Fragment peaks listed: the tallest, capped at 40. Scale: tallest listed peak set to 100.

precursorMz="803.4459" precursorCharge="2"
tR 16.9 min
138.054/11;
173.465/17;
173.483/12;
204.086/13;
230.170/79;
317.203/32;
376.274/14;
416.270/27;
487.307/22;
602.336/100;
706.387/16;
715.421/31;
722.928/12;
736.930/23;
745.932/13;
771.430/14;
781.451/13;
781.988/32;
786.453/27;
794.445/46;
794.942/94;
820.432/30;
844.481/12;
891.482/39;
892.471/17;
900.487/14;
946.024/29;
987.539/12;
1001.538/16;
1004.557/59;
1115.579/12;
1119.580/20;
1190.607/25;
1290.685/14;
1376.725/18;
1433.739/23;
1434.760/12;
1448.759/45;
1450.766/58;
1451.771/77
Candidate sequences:
- (tmt)-SVADLANTNK(tmt)D, almost certain, 99%
Mods: a TMT 6/10/11-plex tag on the N-terminus and a TMT 6/10/11-plex tag on K10
Molecular formula: C62[13C]8H118N16[15N]2O24
Monoisotopic mass: 1604.8775 Da
Bonds covered: 10 of 10
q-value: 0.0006
Order not fixed by the main ion series: none
Ions assigned: 602.336 = b4; 794.942 = precursor-NH3++; 230.170 = whole tag; 1004.557 = y7; 794.445 = precursor-H2O++; 891.482 = y6; 317.203 = b1; 715.421 = b5; 820.432 = y5; 786.453 = b6; 416.270 = b2; 1190.607 = y9; 736.930 = b10++; 487.307 = b3; 1119.580 = y8; 706.387 = y4; 1001.538 = b8; 900.487 = b7; 1115.579 = b9; 987.539 = y7-NH3

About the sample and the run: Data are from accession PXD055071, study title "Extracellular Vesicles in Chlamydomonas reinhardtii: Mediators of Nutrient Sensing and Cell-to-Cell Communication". Sampled organism(s): Chlamydomonas reinhardtii. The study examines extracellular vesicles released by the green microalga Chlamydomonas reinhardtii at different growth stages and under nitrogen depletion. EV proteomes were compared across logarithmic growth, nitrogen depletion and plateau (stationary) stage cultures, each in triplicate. Recorded for this sample: material: extracellular vesicles from culture medium. The proteins were cleaved with trypsin. How were the spectra acquired? On Orbitrap Fusion, using HCD.